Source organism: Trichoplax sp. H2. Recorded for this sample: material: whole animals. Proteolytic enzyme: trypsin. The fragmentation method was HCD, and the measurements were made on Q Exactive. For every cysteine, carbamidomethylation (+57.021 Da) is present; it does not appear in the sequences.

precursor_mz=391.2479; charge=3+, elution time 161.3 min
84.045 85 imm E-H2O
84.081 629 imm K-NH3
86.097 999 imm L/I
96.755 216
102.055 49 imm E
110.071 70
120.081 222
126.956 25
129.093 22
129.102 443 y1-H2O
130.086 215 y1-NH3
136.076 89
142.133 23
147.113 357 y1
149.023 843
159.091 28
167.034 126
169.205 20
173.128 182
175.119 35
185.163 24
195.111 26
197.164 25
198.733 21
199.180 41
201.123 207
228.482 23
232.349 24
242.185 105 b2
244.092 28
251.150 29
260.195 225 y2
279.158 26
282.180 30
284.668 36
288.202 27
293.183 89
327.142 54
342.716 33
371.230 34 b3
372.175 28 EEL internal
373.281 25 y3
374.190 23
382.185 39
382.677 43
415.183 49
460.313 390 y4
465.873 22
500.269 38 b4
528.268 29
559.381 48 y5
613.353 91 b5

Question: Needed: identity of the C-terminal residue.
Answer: Residue: lysine (K).

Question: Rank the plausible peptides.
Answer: LKEELVSLIK
ID confidence: 0.99

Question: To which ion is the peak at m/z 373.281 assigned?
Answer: The ion y3 gives the peak at m/z 373.281; it corresponds to the last 3 residues (LIK), charge 1+.